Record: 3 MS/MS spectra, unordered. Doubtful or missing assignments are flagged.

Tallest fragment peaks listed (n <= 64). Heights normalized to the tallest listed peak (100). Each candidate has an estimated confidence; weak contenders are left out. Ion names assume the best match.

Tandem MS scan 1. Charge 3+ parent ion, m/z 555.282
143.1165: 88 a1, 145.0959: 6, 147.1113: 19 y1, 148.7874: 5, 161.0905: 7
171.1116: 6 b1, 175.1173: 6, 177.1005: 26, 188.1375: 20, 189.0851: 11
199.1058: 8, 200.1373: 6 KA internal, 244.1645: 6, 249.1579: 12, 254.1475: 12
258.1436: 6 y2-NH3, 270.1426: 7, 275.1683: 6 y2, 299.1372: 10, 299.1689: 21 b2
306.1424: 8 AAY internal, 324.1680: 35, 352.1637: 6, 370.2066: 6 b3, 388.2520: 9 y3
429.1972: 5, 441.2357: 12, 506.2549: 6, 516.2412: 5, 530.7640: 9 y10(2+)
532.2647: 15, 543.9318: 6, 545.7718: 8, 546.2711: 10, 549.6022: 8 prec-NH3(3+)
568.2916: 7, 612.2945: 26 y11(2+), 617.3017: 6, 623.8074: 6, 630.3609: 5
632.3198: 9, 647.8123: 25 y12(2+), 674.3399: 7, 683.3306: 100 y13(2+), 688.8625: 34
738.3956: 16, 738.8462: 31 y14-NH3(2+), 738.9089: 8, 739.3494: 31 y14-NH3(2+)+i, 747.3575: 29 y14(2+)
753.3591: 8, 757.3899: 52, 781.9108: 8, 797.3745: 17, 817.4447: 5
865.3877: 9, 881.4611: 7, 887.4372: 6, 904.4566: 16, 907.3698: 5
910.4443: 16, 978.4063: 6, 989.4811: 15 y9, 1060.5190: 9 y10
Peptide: [Carbamidomethyl]-LQAAYAGDKADDIQK
Confidence: 0.85
Close rivals: another sequence or form (confidence 0.15)

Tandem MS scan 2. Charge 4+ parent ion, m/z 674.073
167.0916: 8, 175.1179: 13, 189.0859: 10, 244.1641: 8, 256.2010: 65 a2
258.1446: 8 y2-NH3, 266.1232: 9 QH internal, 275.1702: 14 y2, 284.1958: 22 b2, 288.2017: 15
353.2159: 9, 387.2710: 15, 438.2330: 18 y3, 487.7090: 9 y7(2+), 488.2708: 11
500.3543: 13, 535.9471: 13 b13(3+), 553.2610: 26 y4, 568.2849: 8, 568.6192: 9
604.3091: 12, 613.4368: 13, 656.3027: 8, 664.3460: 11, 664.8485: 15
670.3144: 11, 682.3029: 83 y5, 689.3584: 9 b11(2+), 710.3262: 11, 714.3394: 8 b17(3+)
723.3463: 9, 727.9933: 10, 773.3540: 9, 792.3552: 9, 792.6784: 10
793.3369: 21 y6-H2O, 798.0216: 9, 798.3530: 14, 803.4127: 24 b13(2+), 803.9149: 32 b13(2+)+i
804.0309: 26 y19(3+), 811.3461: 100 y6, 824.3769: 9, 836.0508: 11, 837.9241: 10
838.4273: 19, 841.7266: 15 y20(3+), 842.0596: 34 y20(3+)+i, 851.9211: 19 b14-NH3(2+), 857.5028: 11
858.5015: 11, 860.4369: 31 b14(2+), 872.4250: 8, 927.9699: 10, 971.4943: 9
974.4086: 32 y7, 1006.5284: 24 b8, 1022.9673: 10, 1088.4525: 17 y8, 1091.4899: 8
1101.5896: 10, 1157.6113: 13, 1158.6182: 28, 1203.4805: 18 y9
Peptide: [Carbamidomethyl]-LLTQHENIKNEIDNYEEDYQK
Confidence: 0.85
Close rivals: another sequence or form (confidence 0.15)

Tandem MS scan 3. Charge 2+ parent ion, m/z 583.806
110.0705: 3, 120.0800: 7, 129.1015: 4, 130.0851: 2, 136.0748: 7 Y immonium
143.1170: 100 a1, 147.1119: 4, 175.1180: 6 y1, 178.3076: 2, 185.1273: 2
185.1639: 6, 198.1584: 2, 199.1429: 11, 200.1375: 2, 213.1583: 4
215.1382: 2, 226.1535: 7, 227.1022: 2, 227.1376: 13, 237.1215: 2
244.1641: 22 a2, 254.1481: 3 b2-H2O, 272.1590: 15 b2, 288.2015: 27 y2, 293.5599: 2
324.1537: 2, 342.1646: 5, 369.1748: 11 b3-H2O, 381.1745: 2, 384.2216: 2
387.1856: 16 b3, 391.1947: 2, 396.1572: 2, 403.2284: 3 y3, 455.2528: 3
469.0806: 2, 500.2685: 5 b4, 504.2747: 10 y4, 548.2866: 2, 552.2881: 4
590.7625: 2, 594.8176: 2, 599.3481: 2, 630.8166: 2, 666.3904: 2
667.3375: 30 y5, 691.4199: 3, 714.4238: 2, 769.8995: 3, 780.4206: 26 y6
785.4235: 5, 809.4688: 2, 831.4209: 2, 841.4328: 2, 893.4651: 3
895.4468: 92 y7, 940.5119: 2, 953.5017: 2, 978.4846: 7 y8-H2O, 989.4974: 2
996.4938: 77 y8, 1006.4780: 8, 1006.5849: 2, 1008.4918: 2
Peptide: [Carbamidomethyl]-ITDLYTDLR
Confidence: 0.80
Close rivals: another sequence or form (confidence 0.20)

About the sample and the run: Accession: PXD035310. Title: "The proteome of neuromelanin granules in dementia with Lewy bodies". Species of origin: Homo sapiens. Proteolysis was carried out with trypsin. Instrument: Orbitrap Fusion Lumos, HCD.